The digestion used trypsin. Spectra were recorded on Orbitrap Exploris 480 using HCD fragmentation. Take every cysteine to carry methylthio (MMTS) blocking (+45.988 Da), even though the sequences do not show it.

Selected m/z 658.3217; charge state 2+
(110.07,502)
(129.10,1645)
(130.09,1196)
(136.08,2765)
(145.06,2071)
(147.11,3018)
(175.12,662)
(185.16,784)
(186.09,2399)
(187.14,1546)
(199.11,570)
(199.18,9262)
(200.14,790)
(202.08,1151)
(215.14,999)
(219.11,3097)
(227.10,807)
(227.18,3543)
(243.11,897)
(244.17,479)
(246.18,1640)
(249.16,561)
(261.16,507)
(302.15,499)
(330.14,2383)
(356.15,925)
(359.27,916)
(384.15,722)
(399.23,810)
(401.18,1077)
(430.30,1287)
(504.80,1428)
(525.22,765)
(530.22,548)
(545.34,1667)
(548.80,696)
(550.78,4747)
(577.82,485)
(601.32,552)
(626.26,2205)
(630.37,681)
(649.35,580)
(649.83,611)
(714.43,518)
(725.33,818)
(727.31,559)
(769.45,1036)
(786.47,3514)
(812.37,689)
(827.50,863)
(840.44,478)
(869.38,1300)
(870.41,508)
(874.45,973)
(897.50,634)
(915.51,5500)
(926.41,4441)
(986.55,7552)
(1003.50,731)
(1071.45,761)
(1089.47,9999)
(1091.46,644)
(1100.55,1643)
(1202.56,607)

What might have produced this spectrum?
IIYGGSVTGATCK, probability 99%

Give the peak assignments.
1089.47: y11, 199.18: a2, 926.41: y10, 227.18: b2, 147.11: y1, 136.08: immonium Y, 626.26: y6, 129.10: y1-H2O, 869.38: y9, 130.09: y1-NH3, 202.08: GGS internal, 725.33: y7, 525.22: y5, 1071.45: y11-H2O, 1202.56: y12

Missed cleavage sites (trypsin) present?
The peptide contains none.

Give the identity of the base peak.
m/z 1089.47 is due to y11, that is, the last 11 residues (YGGSVTGATCK), charge 1+.

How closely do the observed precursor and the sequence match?
Theoretical m/z = 658.3229, thus error = -1.8 ppm.